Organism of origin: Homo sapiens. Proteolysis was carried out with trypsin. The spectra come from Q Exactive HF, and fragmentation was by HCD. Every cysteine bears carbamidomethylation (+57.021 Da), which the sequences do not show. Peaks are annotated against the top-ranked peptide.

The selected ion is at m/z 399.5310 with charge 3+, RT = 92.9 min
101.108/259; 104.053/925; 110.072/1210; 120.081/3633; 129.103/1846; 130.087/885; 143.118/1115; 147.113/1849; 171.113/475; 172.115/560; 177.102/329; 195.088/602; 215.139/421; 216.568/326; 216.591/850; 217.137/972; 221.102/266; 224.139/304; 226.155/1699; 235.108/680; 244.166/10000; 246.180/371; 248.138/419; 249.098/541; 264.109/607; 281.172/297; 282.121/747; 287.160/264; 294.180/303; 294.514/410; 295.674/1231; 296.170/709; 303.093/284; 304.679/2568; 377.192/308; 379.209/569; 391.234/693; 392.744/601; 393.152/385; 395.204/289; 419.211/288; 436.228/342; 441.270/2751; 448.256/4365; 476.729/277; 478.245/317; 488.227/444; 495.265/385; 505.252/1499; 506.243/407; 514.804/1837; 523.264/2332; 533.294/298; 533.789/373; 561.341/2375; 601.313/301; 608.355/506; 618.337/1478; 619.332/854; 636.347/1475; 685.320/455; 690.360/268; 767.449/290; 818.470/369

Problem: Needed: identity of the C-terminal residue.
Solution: K = lysine.

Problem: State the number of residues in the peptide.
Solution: The peptide has 10 residues.

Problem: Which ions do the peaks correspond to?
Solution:
mz,ion
120.081,imm(F)
147.113,y1
129.103,y1-H2O
110.072,imm(H)
217.137,a2
104.053,imm(M)
130.087,y1-NH3
294.180,y2
601.313,y5-H2O
419.211,y7^2
476.729,y8^2
690.360,y6
101.108,imm(K)

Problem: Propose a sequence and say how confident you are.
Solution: MIDFAHSTFK (0.99)
Probably co-isolated: LQHGSILGFPK [z=3] - y2 244.166, b3 379.209, y3 391.234, b4 436.228, y4 448.256, b5 523.264, y5 561.341, b6 636.347, y8 818.470